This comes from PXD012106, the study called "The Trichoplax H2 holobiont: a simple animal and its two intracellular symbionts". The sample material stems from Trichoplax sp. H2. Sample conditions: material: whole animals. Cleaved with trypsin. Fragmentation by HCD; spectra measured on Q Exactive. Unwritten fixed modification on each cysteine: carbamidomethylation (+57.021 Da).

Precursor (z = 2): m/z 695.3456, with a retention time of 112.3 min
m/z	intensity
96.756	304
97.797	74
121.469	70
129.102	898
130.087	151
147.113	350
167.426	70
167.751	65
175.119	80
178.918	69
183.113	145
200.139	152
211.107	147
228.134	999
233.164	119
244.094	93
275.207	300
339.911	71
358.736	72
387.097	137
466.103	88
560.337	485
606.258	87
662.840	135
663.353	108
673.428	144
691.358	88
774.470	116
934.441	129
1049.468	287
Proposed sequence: INLDENSSQLEK (prob. 90%)
Mods: none
Formula: C57H96N16O24
Mass error: -1.2 ppm
Matched intensity: 53%
Neutral mass: 1388.677 Da
Residues the ladder does not order: I1-N2, E5-N6, S7-E11
Ions assigned:
- y1-H2O, 129.102
- y1-NH3, 130.087
- y1, 147.113
- a2, 200.139
- b2-NH3, 211.107
- b2, 228.134
- y6, 691.358
- y8, 934.441
- y9, 1049.468